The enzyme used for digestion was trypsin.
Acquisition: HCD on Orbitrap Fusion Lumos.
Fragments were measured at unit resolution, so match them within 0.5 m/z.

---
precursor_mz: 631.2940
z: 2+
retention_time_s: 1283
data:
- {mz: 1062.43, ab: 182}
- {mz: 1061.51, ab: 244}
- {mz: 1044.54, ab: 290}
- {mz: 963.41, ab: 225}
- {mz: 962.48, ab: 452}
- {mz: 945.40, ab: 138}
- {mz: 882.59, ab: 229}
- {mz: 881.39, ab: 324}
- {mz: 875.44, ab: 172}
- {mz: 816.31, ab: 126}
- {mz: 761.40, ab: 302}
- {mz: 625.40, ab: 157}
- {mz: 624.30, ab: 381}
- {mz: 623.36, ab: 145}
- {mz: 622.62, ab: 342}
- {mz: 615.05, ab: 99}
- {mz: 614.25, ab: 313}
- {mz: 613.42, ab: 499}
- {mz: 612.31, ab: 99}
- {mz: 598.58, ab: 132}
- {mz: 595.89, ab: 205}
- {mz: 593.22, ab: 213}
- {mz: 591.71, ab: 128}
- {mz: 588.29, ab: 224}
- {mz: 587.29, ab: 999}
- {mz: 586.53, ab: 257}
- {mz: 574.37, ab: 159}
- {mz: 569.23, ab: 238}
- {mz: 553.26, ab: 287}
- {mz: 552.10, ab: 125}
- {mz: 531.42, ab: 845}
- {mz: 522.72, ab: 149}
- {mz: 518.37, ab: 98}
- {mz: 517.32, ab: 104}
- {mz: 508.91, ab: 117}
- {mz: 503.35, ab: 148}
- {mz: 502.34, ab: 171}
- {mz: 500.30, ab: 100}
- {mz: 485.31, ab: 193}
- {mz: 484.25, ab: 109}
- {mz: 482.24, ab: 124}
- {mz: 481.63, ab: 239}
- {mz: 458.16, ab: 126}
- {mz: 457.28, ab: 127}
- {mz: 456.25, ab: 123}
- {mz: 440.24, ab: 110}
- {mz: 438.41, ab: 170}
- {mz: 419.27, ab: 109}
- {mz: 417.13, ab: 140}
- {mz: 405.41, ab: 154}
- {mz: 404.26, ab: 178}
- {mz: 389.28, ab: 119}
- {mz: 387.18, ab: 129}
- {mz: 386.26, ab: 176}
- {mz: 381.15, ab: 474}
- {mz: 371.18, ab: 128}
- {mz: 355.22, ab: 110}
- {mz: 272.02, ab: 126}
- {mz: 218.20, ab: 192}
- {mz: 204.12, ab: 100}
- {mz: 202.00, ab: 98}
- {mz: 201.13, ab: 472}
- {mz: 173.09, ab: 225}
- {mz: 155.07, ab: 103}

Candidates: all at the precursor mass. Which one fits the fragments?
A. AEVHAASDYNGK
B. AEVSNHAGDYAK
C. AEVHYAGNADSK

Answer: B (AEVSNHAGDYAK).

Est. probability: 99%
Peak annotations: 218.20 = y_2, 381.15 = y_3, 553.26 = y_5, 624.30 = y_6, 761.40 = y_7, 875.44 = y_8, 438.41 = y_8^2, 962.48 = y_9, 1061.51 = y_10, 531.42 = y_10^2, 595.89 = y_11^2, 201.13 = b_2, 387.18 = b_4, 881.39 = b_9, 945.40 = y_9-NH3, 484.25 = b_5-NH3, 173.09 = a_2, 1044.54 = b_10 or y_10-NH3, 622.62 = precursor-H2O^2, 625.40 = y_6 isotope, 963.41 = y_9 isotope, 1062.43 = y_10 isotope